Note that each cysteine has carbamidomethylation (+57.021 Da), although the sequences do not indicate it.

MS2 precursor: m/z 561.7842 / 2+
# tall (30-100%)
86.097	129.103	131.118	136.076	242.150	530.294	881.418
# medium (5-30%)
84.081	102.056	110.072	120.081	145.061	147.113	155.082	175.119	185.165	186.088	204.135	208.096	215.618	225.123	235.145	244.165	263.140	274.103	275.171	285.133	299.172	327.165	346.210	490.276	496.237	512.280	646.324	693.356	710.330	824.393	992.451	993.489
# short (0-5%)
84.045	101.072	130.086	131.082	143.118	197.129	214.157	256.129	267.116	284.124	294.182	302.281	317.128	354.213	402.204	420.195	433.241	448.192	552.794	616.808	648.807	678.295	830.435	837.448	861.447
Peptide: LQGMYPSAAGK - 99%
Formula: C49H79N13O15S | Precursor error: -0.1 ppm | Explained intensity: 67% | Bond coverage: 9 of 10 | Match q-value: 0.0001 | Source protein: Photosystem II 12 kDa extrinsic protein (PSB, D7G9E0) | Protein positions: 94-104 | Observed mass: 1121.554 Da | Order not fixed by the main ion series: L1-Q2
Labelled peaks:
84.045 → imm(Q-NH3)
84.081 → imm(K-NH3)
86.097 → imm(L/I)
101.072 → imm(Q)
129.103 → y1-H2O
130.086 → y1-NH3
136.076 → imm(Y)
147.113 → y1
186.088 → int(QG)
204.135 → y2
214.157 → a2
225.123 → b2-NH3
242.150 → b2
256.129 → int(PSA)
275.171 → y3
299.172 → b3
317.128 → int(QGM)
327.165 → int(PSAA)
346.210 → y4
433.241 → y5
496.237 → y10-H2O(2+)
512.280 → y6-H2O
530.294 → y6
693.356 → y7
824.393 → y8
881.418 → y9
992.451 → y10-NH3

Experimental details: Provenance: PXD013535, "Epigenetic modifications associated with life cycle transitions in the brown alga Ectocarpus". This one is from Ectocarpus siliculosus. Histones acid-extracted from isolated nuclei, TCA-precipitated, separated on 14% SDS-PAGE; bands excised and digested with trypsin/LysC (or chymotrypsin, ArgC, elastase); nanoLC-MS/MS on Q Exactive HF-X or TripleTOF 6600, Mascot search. Recorded for this sample: strain: Ec32; material: histones from isolated nuclei; extract: acid-extracted histones, SDS-PAGE gel band, protease digest. Digest: trypsin. Mass spectrometer: Q Exactive HF-X. Fragmentation method: HCD.